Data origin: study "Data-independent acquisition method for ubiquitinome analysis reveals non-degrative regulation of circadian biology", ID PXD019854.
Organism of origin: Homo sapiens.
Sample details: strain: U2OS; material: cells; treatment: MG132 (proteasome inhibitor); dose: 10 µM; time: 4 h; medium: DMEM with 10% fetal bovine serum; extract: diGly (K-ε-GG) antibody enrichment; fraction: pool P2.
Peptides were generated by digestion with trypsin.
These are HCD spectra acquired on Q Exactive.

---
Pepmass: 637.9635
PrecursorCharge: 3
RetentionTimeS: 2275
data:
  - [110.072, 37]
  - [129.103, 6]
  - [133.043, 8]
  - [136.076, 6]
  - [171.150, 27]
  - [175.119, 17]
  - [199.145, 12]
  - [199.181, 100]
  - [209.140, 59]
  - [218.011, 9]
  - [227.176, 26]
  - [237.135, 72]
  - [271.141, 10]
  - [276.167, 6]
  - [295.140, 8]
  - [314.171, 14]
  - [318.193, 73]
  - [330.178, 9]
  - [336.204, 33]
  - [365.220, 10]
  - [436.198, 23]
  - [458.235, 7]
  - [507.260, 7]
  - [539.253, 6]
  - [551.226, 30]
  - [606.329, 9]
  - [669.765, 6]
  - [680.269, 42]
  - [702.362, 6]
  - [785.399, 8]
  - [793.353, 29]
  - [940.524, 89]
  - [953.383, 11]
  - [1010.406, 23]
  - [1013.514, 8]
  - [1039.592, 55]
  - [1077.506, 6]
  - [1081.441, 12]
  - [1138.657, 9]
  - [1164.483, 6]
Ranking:
1. LLSK(+114.04)QM(+15.99)AGC(+57.02)LEDC(+57.02)TR (99%)
Mods: a diglycine remnant of ubiquitin on K4, oxidation on M6, carbamidomethylation on C9 and carbamidomethylation on C13; Elemental formula: C75H130N24O28S3; Calculated monoisotopic mass: 1910.8649 Da; Precursor error: +2.0 ppm; Matched intensity: 37%; Bond coverage: 10 of 14; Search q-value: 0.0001; Source protein: DNA-directed RNA polymerase, mitochondrial (POLRMT, O00411); Taxon: Homo sapiens
Annotated peaks: 175.119 = y1, 276.167 = y2, 436.198 = y3, 551.226 = y4, 680.269 = y5, 793.353 = y6, 953.383 = y7, 1010.406 = y8, 1081.441 = y9, 227.176 = b2, 1164.483 = y10-CH4SO, 669.765 = y11-H2O++, 199.181 = a2, 458.235 = internal-SK(+114.04)Q, 133.043 = immonium C(cam)
Likely also present: HVVPNEVVVQR, charge 2, m/z 638.36; its peaks: 237.135 = b2, 336.204 = b3, 940.524 = y8, 1039.592 = y9, 1138.657 = y10